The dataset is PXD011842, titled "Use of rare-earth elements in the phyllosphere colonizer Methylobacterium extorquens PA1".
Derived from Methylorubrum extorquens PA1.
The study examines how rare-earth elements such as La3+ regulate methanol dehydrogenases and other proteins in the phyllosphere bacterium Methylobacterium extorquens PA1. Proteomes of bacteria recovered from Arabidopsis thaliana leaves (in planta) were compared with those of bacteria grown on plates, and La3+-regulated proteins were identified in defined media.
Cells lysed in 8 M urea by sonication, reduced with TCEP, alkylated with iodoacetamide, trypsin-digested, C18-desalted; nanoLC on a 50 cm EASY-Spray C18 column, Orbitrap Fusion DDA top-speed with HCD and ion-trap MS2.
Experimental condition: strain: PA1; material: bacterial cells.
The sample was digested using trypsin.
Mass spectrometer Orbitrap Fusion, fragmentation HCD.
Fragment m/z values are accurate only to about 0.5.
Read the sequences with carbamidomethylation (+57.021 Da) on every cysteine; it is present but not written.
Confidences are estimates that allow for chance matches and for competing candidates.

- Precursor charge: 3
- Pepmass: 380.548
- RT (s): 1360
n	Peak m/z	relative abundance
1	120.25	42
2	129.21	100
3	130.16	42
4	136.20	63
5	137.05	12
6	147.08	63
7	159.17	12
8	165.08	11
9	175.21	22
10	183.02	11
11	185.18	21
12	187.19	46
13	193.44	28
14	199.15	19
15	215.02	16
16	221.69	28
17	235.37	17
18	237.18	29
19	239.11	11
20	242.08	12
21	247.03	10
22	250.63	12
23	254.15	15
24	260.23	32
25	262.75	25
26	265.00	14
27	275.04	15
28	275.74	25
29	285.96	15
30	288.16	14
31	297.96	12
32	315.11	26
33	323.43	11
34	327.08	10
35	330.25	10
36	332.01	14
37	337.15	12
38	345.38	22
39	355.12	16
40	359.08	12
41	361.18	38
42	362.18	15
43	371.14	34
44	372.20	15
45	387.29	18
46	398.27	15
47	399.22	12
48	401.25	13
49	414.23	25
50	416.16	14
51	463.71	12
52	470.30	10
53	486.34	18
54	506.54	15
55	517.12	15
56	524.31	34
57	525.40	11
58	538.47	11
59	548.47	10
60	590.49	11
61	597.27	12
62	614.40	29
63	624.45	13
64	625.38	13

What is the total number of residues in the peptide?
Number of residues: 10.

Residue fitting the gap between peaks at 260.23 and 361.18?
The gap amounts to 100.95; the matching residue is threonine (T) at residue mass 101.05.

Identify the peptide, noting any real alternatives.
- AKDVTTYTLK	99%

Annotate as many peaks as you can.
{"147.08": "y1", "260.23": "y2", "361.18": "y3", "524.31": "y4", "315.11": "b3", "414.23": "b4", "136.20": "imm. Y", "525.40": "y4 M+1"}